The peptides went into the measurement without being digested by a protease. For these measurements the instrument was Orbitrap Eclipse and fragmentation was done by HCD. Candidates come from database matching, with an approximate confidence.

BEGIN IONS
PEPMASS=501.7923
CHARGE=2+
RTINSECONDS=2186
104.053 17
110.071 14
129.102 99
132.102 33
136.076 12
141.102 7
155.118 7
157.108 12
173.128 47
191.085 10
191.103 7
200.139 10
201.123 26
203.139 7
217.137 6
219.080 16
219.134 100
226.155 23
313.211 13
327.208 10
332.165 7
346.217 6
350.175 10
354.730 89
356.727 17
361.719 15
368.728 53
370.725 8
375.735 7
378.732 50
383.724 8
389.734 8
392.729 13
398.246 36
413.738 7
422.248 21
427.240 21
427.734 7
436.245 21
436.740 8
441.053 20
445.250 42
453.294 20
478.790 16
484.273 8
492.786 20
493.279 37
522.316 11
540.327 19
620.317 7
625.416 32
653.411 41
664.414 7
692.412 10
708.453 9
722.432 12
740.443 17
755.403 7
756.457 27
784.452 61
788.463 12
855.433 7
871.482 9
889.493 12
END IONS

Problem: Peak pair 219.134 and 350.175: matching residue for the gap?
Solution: It works out to 131.041, which fits methionine (M) (residue mass 131.040).

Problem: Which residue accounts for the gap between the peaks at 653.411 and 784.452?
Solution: Delta = 131.041; match: methionine (M) (residue mass 131.040).

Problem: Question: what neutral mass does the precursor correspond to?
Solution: Take the m/z, subtract 1.00728, multiply what remains by 2, and you get 1001.570 Da.

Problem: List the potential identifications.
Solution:
1) RPAKSLMSI (near certain, 99%)

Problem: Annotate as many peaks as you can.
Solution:
ion	m/z
y(1)	132.102
y(2)	219.134
y(3)	350.175
b(4)	453.294
b(5)	540.327
b(6)	653.411
b(6)^2	327.208
b(7)	784.452
b(7)^2	392.729
b(8)	871.482
b(8)^2	436.245
y(2)-18	201.123
y(3)-18	332.165
y(4)-18	445.250
b(5)-18	522.316
b(7)-18^2	383.724
b(8)-18^2	427.240
b(8)-17^2	427.734
a(6)	625.416
a(7)	756.457
precursor-18^2	492.786
precursor-17^2	493.279
imm(M)	104.053

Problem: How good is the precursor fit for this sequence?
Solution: Computed m/z 501.7919, giving +0.9 ppm error.